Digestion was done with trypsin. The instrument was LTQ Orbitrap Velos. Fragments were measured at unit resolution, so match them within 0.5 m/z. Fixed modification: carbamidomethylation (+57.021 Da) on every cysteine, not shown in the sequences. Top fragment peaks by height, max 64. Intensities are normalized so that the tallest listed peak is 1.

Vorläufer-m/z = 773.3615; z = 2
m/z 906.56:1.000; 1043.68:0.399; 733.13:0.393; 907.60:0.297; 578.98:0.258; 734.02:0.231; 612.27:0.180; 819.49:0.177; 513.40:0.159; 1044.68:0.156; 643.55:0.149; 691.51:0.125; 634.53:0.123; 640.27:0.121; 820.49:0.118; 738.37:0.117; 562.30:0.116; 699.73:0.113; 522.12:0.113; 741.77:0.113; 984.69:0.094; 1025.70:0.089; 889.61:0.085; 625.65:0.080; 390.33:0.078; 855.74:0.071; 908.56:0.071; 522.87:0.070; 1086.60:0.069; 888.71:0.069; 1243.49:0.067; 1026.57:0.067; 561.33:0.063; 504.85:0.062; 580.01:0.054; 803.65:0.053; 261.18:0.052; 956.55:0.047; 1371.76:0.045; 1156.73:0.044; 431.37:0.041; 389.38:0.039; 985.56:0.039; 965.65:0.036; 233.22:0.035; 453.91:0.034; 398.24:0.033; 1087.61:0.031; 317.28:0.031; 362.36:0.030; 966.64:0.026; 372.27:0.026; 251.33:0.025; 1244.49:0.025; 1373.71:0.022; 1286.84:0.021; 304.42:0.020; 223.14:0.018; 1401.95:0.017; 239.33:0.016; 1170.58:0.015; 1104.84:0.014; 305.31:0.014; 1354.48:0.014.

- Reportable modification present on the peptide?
  No, none to report.

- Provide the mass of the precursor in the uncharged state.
  Subtract 1.00728 from the m/z and multiply the result by 2: 1544.708 Da.

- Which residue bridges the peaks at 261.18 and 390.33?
  The peaks are 129.15 apart, matching glutamate (E) with residue mass 129.04.

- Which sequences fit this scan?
  1. MEELHSQEMQKR - almost certain

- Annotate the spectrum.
  - 233.22: a2
- 261.18: b2
- 362.36: a3
- 372.27: b3-18
- 390.33: b3
- 431.37: y3
- 453.91: y7^2+
- 513.40: y8-18^2+
- 562.30: y4
- 578.98: y9^2+
- 612.27: a5
- 634.53: y10-18^2+
- 640.27: b5
- 643.55: y10^2+
- 691.51: y5
- 819.49: y6
- 820.49: y6 13C
- 888.71: y7-18
- 889.61: y7-17
- 906.56: y7
- 907.60: y7 13C
- 956.55: a8
- 984.69: b8
- 985.56: b8 13C
- 1025.70: y8-18
- 1043.68: y8
- 1044.68: y8 13C
- 1156.73: y9
- 1243.49: b10
- 1244.49: b10 13C
- 1371.76: b11

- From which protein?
  Splicing factor, proline- and glutamine-rich (Sfpq, Q8VIJ6), residues 541 to 552.

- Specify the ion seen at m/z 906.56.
  For m/z 906.56, the assignment is y7: the last 7 residues (SQEMQKR), charge 1+.